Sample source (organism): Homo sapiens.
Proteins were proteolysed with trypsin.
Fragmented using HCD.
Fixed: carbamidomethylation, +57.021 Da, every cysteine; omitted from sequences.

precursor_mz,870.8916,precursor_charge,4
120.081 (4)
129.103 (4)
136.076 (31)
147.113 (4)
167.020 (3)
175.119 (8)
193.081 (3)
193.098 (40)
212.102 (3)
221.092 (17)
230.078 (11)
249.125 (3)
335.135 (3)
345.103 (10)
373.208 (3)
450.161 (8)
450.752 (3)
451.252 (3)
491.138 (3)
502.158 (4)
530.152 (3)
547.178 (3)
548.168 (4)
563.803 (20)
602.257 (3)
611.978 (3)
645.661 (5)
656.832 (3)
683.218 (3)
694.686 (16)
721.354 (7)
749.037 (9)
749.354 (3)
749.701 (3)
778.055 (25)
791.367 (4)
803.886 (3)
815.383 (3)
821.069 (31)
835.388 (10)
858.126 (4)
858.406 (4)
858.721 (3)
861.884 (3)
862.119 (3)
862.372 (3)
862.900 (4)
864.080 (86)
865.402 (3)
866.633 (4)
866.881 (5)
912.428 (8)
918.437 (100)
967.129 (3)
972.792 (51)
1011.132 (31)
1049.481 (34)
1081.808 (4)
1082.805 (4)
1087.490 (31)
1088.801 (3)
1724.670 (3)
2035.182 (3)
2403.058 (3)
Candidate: GYNDDYYEESYFTTRTYGEPESAGPSRAVR
Confidence: 99%
Other possibilities: nothing close
Modified residues: none | Elemental formula: C152H214N40O55 | Calculated mass: 3479.5178 Da | Mass error: +5.6 ppm | Share of listed intensity explained: 82% | Bond coverage: 16 of 29 | Taxon: Homo sapiens
Marked peaks: 918.437: y24(3+), 864.080: y23(3+), 972.792: y25(3+), 193.098: a2, 1049.481: y27(3+), 821.069: y22(3+), 136.076: imm(Y), 1011.132: y26(3+), 1087.490: y28(3+), 778.055: y21(3+), 563.803: y11(2+), 221.092: b2, 694.686: y19(3+), 230.078: internal ND, 345.103: internal NDD, 749.037: y20(3+), 450.161: b4, 175.119: y1, 866.881: prec-NH3(4+) iso1, 645.661: y18(3+), 548.168: b5-NH3, 120.081: imm(F), 866.633: prec-NH3(4+), 547.178: b5-H2O, 335.135: b3, 249.125: internal FT, 656.832: y13(2+), 451.252: y9(2+) iso1, 611.978: y17(3+), 450.752: y9(2+)